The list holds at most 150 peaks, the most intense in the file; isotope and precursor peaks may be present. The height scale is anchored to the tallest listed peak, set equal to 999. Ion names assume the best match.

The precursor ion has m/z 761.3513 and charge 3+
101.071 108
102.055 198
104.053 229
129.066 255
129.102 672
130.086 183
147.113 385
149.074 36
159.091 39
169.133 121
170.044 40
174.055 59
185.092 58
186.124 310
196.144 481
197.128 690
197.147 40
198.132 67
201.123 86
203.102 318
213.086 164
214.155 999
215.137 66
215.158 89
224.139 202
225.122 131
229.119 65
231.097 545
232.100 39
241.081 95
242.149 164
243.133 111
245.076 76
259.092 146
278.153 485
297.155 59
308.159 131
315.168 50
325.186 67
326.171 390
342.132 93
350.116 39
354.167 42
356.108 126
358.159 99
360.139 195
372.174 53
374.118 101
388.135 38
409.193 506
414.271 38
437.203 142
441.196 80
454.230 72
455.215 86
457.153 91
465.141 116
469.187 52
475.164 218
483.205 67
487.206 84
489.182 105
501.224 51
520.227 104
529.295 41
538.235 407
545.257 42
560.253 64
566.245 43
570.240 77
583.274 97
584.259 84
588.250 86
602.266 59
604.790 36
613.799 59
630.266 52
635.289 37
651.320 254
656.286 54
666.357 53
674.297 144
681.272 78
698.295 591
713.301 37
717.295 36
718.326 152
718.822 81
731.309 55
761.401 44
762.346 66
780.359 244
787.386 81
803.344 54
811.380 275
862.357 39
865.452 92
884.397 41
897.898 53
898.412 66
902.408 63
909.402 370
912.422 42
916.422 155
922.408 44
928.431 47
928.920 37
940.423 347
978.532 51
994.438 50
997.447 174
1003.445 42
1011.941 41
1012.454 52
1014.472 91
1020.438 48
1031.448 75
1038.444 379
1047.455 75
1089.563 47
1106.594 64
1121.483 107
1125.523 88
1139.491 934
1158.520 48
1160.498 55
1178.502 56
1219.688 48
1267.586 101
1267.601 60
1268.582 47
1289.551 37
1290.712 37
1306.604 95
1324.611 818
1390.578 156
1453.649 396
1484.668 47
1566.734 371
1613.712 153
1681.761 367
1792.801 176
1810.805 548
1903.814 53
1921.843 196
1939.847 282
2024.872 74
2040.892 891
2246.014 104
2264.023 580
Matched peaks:
147.113: y1 +K
278.153: y2 +M
409.193: y3 +M
538.235: y4 +E
651.320: y5 +I
780.359: y6 +E
909.402: y7 +E
1038.444: y8 +E
1139.491: y9 +T
1267.586: y10 +K
1324.611: y11 +G
1453.649: y12 +E
1566.734: y13 +L
1681.761: y14 +D
1810.805: y15 +E
1939.847: y16 +E
2040.892: y17 +T
242.149: b2 +QI
129.102: y1-H2O
130.086: y1-NH3
520.227: y4-H2O
1020.438: y8-H2O
1121.483: y9-H2O
1306.604: y11-H2O
718.326: y12-H2O^2+
1792.801: y15-H2O
1921.843: y16-H2O
1011.941: y17-H2O^2+
224.139: b2-H2O
225.122: b2-NH3
325.186: b3-H2O
326.171: b3-NH3
454.230: b4-H2O
455.215: b4-NH3
583.274: b5-H2O
584.259: b5-NH3
698.295: b6-H2O
811.380: b7-H2O
940.423: b8-H2O
997.447: b9-H2O
613.799: b11-H2O^2+
1484.668: b13-H2O
1613.712: b14-H2O
928.431: b16-H2O^2+
928.920: b16-NH3^2+
994.438: b17-NH3^2+
101.071: a1
214.155: a2
186.124: int(GK)
197.128: int(IT-H2O)
201.123: int(DL-CO)
203.102: int(TE-CO)
213.086: int(TE-H2O)
215.137: int(IT)
229.119: int(DL)
231.097: int(TE)
241.081: int(EE-H2O)
243.133: int(LE)
245.076: int(ED)
259.092: int(EE)
354.167: int(EEI-H2O)
356.108: int(EED-H2O)
358.159: int(EDL)
360.139: int(TEE)
372.174: int(EEI)
374.118: int(EED)
388.135: int(EEE)
475.164: int(TEED)
487.206: int(EEDL)
489.182: int(TEEE)
102.055: imm. E
104.053: imm. M
198.132: int(IT-H2O) M+1
215.158: a2 M+1
232.100: int(TE) M+1
718.822: y12-H2O^2+ M+1
1268.582: y10 M+1
Putative IDs: {"QITEEDLEGKTEEEIEMMK": "99%"}
Calculated monoisotopic mass: 2281.0341 Da; Bonds covered: 17 of 18

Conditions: The digestion used trypsin. Mass spectrometer: Orbitrap Fusion Lumos.